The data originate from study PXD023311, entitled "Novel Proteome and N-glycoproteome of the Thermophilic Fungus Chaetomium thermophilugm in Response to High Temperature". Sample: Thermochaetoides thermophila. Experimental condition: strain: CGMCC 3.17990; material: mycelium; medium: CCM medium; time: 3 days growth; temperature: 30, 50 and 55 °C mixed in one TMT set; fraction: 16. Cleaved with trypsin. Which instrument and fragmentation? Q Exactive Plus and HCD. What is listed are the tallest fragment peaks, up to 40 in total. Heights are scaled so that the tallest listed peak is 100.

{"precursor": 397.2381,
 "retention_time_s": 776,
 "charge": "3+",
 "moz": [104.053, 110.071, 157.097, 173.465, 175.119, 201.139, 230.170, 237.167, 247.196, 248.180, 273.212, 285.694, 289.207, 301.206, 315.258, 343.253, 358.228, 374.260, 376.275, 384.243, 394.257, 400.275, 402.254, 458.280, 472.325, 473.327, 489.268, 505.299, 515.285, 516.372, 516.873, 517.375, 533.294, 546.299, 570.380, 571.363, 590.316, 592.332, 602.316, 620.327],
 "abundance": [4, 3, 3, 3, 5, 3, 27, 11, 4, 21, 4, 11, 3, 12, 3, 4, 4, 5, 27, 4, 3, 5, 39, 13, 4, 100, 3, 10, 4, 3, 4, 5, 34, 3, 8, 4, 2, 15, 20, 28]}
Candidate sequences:
  (tmt)-ATMSPPK(tmt) (firm)
Calculated monoisotopic mass: 1188.6942 Da
Precursor mass error: -1.5 ppm
Matched intensity: 78%
Backbone bonds with an ion: 6 of 6
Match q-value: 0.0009
Species: Chaetomium thermophilum
Stretches of unproven order: none
Ions assigned:
473.327	y2
402.254	b2
533.294	b3
620.327	b4
376.275	y1
230.170	cleaved tag
602.316	b4-18
592.332	a4
301.206	b1
285.694	y3(2+)
237.167	y2(2+)
505.299	a3
570.380	y3
374.260	a2
104.053	imm. M
273.212	a1
384.243	b2-18
515.285	b3-18